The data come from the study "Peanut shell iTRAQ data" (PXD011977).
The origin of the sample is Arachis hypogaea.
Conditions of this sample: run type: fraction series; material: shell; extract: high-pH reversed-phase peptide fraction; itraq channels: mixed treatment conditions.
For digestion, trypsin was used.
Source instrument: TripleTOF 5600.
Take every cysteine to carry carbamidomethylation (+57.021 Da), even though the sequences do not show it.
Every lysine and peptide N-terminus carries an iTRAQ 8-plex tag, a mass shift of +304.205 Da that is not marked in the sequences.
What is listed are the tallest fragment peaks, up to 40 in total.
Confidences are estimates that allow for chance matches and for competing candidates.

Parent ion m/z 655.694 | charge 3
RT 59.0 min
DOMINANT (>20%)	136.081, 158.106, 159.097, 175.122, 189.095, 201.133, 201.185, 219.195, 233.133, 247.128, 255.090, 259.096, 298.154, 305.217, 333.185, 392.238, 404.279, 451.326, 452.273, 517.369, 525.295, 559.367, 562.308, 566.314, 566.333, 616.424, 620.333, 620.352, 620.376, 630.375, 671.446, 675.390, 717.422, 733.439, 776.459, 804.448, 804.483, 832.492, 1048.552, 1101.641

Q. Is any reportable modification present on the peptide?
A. No.

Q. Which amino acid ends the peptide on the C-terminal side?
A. Arginine, R.

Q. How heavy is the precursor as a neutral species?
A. Subtract 1.00728 from the m/z and multiply the result by 3: 1964.060 Da.

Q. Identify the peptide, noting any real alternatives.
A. SLDLVTDLSSALLGTR
Confidence: 0.99

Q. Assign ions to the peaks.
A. 175.122: y1, 333.185: y3, 392.238: b1, 525.295: y15(3+), 559.367: y5, 620.352: b3, 717.422: y7, 733.439: b4, 804.448: y8, 832.492: b5